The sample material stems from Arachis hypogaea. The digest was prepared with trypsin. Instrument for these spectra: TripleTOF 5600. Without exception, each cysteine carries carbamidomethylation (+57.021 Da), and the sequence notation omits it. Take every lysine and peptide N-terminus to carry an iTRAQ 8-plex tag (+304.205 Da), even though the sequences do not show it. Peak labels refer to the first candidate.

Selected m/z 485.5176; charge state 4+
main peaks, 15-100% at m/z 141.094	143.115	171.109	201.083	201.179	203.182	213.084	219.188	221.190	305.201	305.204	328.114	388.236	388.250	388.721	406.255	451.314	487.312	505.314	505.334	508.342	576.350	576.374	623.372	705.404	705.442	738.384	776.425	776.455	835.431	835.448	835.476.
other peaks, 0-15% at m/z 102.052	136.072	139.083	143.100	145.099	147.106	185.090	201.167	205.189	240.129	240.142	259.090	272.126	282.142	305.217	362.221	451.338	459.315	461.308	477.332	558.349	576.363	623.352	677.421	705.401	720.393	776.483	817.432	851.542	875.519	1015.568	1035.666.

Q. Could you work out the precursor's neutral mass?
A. First m/z − 1.00728, then × 4: 1938.041 Da.

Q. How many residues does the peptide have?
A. 14 residues long.

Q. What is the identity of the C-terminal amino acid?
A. K, that is, lysine.

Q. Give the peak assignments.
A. y1 451.314; y2 508.342; y3 623.372; y4 738.384; y5 835.448; b1 406.255; b2 505.334; b3 576.363; b4 705.404; b5 776.455; b6 875.519; y4-H2O 720.393; y5-H2O 817.432; b2-H2O 487.312; b3-H2O 558.349; b8-H2O 1015.568; a2 477.332; AEA internal 272.126; PDN[Deamidated] internal 328.114

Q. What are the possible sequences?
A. TVAEAVASAPDN[Deamidated]GK
Confidence: high, 99%
Lower-ranked matches: nothing close